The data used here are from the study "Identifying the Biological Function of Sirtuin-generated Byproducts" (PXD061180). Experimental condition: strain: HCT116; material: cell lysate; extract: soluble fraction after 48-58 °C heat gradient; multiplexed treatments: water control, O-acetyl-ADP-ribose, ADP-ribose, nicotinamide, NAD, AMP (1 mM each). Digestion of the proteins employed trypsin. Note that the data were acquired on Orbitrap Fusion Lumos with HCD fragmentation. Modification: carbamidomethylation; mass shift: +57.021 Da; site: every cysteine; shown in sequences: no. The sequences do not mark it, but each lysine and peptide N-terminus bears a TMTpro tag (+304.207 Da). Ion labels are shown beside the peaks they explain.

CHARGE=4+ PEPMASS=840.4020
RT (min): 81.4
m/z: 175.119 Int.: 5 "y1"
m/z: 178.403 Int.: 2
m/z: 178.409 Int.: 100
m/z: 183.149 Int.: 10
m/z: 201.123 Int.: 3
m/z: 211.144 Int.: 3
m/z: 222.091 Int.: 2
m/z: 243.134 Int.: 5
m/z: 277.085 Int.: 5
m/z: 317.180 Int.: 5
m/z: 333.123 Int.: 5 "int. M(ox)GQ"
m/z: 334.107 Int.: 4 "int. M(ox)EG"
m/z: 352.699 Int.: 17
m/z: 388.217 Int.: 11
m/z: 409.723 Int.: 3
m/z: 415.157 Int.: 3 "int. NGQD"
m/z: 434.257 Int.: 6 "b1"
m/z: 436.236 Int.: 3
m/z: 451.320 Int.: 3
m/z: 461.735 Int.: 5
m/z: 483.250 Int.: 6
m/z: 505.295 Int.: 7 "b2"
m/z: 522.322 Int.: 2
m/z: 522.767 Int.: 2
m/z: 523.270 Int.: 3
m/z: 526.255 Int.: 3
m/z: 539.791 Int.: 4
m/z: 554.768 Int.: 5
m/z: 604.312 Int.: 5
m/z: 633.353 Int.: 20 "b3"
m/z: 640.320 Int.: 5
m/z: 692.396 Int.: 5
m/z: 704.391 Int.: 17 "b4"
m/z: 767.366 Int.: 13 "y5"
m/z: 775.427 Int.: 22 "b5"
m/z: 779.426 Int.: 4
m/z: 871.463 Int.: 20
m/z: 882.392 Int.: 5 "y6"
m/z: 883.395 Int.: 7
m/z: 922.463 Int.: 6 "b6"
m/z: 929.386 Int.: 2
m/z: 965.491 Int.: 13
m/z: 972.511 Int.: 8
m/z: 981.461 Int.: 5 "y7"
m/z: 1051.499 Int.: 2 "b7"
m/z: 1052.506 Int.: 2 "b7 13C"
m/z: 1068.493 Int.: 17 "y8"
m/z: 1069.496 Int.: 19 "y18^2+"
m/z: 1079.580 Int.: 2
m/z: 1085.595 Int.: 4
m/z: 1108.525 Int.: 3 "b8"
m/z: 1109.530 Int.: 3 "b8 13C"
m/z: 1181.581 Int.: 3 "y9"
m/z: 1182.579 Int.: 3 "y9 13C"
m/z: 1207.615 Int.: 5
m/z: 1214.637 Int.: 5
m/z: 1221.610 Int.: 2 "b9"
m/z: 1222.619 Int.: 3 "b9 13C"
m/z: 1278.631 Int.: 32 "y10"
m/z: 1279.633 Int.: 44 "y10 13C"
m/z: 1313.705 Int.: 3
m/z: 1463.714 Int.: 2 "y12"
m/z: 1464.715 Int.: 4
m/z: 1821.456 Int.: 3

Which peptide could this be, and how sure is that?
EAQAAM(ox)EGLNGQDLM(ox)GQPISVDWCFVR
ID confidence: high

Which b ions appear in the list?
b1, b2, b3, b4, b5, b6, b7, b8 and b9.

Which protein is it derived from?
RNA-binding protein 8A (RBM8A, Q9Y5S9), residues 126 to 152.